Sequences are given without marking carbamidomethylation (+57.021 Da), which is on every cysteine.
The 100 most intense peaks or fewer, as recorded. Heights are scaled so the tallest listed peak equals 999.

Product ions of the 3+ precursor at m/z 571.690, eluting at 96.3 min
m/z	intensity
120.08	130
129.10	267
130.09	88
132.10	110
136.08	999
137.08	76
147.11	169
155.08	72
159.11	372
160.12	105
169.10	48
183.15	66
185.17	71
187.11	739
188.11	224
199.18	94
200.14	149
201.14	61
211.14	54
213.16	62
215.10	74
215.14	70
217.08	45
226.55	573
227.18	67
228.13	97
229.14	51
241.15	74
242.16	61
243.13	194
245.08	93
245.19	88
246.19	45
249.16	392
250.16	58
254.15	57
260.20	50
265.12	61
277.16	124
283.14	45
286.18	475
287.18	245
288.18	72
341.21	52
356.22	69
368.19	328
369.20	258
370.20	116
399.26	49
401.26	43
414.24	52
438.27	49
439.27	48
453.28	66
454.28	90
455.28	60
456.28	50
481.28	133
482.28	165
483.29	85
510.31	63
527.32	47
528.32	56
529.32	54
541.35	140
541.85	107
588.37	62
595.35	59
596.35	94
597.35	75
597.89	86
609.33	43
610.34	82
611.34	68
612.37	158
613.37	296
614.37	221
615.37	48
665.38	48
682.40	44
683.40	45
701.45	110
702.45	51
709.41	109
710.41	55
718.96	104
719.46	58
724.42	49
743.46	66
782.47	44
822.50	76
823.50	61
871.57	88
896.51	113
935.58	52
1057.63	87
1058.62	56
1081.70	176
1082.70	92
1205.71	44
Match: YLLELPLKADIALIK 99%
Modified residues: none
Formula: C83H141N17O21
Monoisotopic mass: 1712.0488 Da
Backbone bonds with an ion: 7 of 14
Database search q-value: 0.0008
Protein: Acetate CoA-transferase subunit alpha (CBS1_00055, A0ABX5QPI7)
Species: Fervidobacterium changbaicum
Residues whose order the peaks leave open: Y1-L2, L3-E4, P6-L7, A9-L13
Explained peaks: immonium Y = 136.08, a2 = 249.16, y1-H2O = 129.10, y10 = 1081.70, y1 = 147.11, y10++ = 541.35, b2 = 277.16, y10++ M+1 = 541.85, y13++ = 718.96, y1-NH3 = 130.09, y8 = 871.57, y11++ = 597.89, immonium Y M+1 = 137.08, int. LLE = 356.22, y7 = 743.46, a2 M+1 = 250.16, y13++ M+1 = 719.46, y2 = 260.20

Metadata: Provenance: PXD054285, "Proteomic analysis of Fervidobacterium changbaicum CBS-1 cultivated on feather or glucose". Derived from Fervidobacterium changbaicum. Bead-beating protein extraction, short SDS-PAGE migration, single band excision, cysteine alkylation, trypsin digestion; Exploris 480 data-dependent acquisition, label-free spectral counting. Experimental condition: strain: CBS-1; genome: CP026721. The protease here was trypsin. Data acquired on Orbitrap Exploris 480.